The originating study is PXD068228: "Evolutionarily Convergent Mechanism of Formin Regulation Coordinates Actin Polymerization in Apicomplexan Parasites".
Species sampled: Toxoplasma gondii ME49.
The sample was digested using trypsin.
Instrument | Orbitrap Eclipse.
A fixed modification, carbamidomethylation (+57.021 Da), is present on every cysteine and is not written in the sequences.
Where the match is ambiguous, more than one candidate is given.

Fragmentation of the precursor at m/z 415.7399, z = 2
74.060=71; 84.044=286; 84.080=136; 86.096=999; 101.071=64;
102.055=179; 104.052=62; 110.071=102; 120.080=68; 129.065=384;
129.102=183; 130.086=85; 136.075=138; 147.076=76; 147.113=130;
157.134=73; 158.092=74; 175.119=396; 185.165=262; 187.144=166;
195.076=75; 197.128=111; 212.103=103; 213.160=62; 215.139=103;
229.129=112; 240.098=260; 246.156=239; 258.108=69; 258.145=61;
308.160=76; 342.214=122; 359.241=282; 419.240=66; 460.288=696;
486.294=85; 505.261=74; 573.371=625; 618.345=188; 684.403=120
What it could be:
- EQLTLAR	90%
Modified residues: none
Elemental formula: C35H63N11O12
Calculated monoisotopic mass: 829.4658 Da
Error: -0.6 ppm
Stretches of unproven order: E1-Q2
Ions assigned: y1 175.119; y2 246.156; y3 359.241; y4 460.288; y5 573.371; b2 258.108; y1-NH3 158.092; y2-NH3 229.129; y3-NH3 342.214; y6-NH3 684.403; b2-H2O 240.098; a1 102.055; internal LT-CO 187.144; internal LT-H2O 197.128; internal LT 215.139; imm. T 74.060; imm. E-H2O 84.044; imm. L/I 86.096; imm. Q 101.071